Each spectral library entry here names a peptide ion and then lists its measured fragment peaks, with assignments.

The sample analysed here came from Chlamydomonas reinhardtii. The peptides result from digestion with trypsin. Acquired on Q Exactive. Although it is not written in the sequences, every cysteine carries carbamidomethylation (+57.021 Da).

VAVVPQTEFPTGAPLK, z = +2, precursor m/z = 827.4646
[
115.087		3
129.102		1 (y1-H2O)
143.118		6 (a2)
147.113		4 (y1)
171.113		46 (b2)
171.149		8 (internal-VV-CO)
198.124		3 (internal-PQ-CO)
199.144		3 (internal-VV)
210.025		6
211.009		2
211.143		2 (internal-PL)
212.021		2
225.160		27
226.119		18 (internal-PQ)
270.181		100 (b3)
298.212		1
309.154		1 (internal-PQT-H2O)
324.226		1
327.167		7 (internal-PQT)
339.240		1 (y3-H2O)
341.255		14 (a4)
357.249		15 (y3)
367.234		1 (internal-AVVP)
369.250		8 (b4)
407.378		1
428.286		2 (y4)
438.201		1
456.211		4 (internal-PQTE)
474.234		1
485.309		3 (y5)
575.283		2
585.265		2
585.808		2 (y11-H2O²⁺)
603.277		5 (internal-PQTEF)
634.338		7 (y12-H2O²⁺)
643.343		21 (y12²⁺)
683.409		25 (y7)
692.881		3 (y13²⁺)
704.325		2
830.478		11 (y8)
901.439		2
911.427		3
929.435		7
959.516		6 (y9)
1060.568		18 (y10)
1139.580		1
1171.591		2 (y11-NH3)
1188.634		3 (y11)
1267.676		2 (y12-H2O)
1285.680		63 (y12)
1384.751		2 (y13)
]
Confidence: 0.99

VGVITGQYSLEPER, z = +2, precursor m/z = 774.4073
[
129.102		4 (a2)
130.692		2
142.122		2
157.097		21 (b2)
157.109		2 (y1-H2O)
158.092		2 (y1-NH3)
159.076		3 (internal-TG)
173.130		2 (internal-SL-CO)
175.063		2
175.119		23 (y1)
175.628		2
183.113		3 (internal-SL-H2O)
185.165		11 (internal-VI-CO)
186.087		3 (internal-GQ)
187.145		7 (internal-IT-CO)
201.122		2 (internal-SL)
211.144		28
213.159		5 (internal-VI)
215.139		14 (internal-IT)
225.159		2
228.171		2 (a3)
240.135		2
256.165		100 (b3)
258.144		4
270.181		8 (internal-GVI)
287.135		9 (y2-NH3)
294.182		3
296.198		3 (internal-VIT-H2O)
304.163		2 (y2)
311.208		3
312.191		4
314.207		2 (internal-VIT)
315.165		2
329.217		5
339.203		9
341.254		17 (a4)
349.148		2 (internal-GQY)
353.219		6
357.214		7
369.249		6 (b4)
371.228		9 (internal-GVIT)
384.188		10 (y3-NH3)
396.227		3
401.214		59 (y3)
414.234		3
415.930		2
425.277		3
442.308		2
450.199		3 (internal-TGQY)
452.289		4 (b5-H2O)
470.296		4 (b5)
487.287		2
530.257		16 (y4)
643.342		9 (y5)
730.372		32 (y6)
893.435		36 (y7)
1004.471		5 (y8-NH3)
1021.491		14 (y8)
1061.491		3 (y9-NH3)
1078.519		67 (y9)
1162.536		5 (y10-NH3)
1179.566		99 (y10)
1292.650		26 (y11)
1519.763		2
]
Confidence: 0.99

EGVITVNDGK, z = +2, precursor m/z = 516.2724
[
72.081		60 (V immonium)
74.061		5 (T immonium)
74.742		4
83.197		4
84.045		7 (E-H2O immonium)
84.081		7 (K-NH3 immonium)
85.102		6
86.097		100 (L/I immonium)
90.232		4
110.072		7
129.102		19 (y1-H2O)
130.086		5 (y1-NH3)
131.987		4
137.862		4
140.432		4
148.801		4
149.616		4
150.172		4
154.956		4
169.061		6 (b2-H2O)
173.129		7
185.164		5
187.071		19 (b2)
204.135		14 (y2)
215.139		7 (internal-IT)
240.135		11
243.811		5
268.130		9 (b3-H2O)
286.140		12 (b3)
427.176		5
433.205		17 (y4)
514.001		5
532.275		11 (y5)
633.318		42 (y6)
747.399		6
781.184		5
]
Confidence: 0.99

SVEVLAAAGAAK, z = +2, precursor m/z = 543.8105
[
84.045		2 (E-H2O immonium)
84.081		5 (K-NH3 immonium)
86.097		14 (L/I immonium)
87.056		4
101.071		2
102.055		4 (E immonium)
114.092		3
127.087		6
129.102		9 (y1-H2O)
130.086		4 (y1-NH3)
147.113		11 (y1)
155.081		5
155.855		2
157.097		8
159.113		100 (a2)
183.113		6
185.092		3
187.108		53 (b2)
200.103		3 (internal-AAG)
201.123		11 (y2-NH3)
202.121		2
210.023		2
218.149		15 (y2)
229.118		7 (internal-VE)
243.146		2
271.138		4 (internal-AAAG)
289.188		3 (y3)
295.142		2
313.146		2
316.150		30 (b3)
324.191		5
331.232		4
342.174		3
346.207		11 (y4)
415.217		7 (b4)
417.243		9 (y5)
455.261		2
465.277		3
488.284		13 (y6)
491.590		2
559.319		20 (y7)
616.402		5
672.403		24 (y8)
745.459		3
771.469		9 (y9)
831.509		2
832.496		7
900.515		11 (y10)
919.190		2
]
Confidence: 0.99